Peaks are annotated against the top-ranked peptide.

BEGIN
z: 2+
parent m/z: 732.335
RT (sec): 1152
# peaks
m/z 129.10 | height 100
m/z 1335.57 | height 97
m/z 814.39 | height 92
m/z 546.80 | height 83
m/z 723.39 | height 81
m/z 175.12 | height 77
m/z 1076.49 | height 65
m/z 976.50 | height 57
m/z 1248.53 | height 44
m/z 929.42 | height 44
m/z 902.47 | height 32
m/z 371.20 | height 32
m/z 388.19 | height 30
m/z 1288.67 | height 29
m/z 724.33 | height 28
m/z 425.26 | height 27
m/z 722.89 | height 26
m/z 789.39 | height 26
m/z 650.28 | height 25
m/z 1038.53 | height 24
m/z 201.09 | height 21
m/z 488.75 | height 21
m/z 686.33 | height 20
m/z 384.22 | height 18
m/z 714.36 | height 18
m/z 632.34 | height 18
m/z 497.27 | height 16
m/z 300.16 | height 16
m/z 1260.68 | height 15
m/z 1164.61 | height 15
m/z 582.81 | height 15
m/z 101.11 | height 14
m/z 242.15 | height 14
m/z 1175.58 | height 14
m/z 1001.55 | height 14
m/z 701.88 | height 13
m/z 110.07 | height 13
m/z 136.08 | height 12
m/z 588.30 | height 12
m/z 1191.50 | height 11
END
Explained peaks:
mz,ion
1335.57,y12
814.39,y7
175.12,y1
1076.49,y9
1248.53,y11
929.42,y8
388.19,b4
650.28,b6
686.33,y5
101.11,a1
136.08,immonium Y
1191.50,y10
First choice: KSGDFDGAANYYR (0.99)
Chemical formula: C64H90N18O22 | Monoisotopic mass: 1462.6477 Da | Bonds covered: 8 of 12 | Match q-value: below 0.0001 | Observed mass: 1462.655 Da
Likely co-fragmented peptide: AEVYVLNKEEGGR (2+), giving b2 201.09, b3 300.16, y7 789.39, y9 1001.55, y10 1164.61

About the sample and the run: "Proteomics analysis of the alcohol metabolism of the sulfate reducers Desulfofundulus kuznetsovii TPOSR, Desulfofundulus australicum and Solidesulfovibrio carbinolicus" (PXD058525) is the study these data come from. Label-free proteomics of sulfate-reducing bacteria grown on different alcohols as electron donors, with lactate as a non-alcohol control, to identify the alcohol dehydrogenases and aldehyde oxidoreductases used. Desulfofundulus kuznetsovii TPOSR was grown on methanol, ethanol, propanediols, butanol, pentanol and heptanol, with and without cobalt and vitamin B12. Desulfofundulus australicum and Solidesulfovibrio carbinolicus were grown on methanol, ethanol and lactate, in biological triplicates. Sample conditions: material: cells; genotype: wild type; treatment: electron donor: methanol; dose: 20 mM; medium: sulfate basal medium with cobalt and vitamin B12; time: mid-exponential phase. Enzyme: trypsin. Instrument: Orbitrap Exploris 480; fragmentation: HCD.